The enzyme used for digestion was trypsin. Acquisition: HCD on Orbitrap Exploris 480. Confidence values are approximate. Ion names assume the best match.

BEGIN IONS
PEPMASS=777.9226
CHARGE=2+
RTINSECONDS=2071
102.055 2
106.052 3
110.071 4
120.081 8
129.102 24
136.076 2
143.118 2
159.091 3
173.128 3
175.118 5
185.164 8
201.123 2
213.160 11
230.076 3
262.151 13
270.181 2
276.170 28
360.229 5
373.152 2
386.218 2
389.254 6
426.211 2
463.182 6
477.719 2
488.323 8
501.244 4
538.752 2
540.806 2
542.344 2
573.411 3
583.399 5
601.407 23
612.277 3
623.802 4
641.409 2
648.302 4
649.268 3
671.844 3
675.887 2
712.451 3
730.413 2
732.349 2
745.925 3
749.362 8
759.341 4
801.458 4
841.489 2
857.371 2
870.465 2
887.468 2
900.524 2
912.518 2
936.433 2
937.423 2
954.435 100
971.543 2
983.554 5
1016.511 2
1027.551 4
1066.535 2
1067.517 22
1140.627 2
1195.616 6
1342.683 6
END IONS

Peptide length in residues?
Length: 13 residues.

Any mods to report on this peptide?
No, none to report.

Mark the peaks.
y1: 175.118
y2: 262.151
y8: 954.435
y8^2: 477.719
y9: 1067.517
y10: 1195.616
y11: 1342.683
y11^2: 671.844
b2: 213.160
b3: 360.229
b4: 488.323
b5: 601.407
b5-H2O: 583.399
a2: 185.164
a5: 573.411
int. FK: 276.170
int. FKI: 389.254
immonium F: 120.081
immonium Y: 136.076

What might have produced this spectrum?
* LVFKIPSYMVDSR | 0.99
Probably co-isolated: KREVEDLLPLLDAEAVAARPK [z=3] - y5 542.344, y6 641.409, y8 841.489, b7 870.465, b8 983.554, y10 1027.551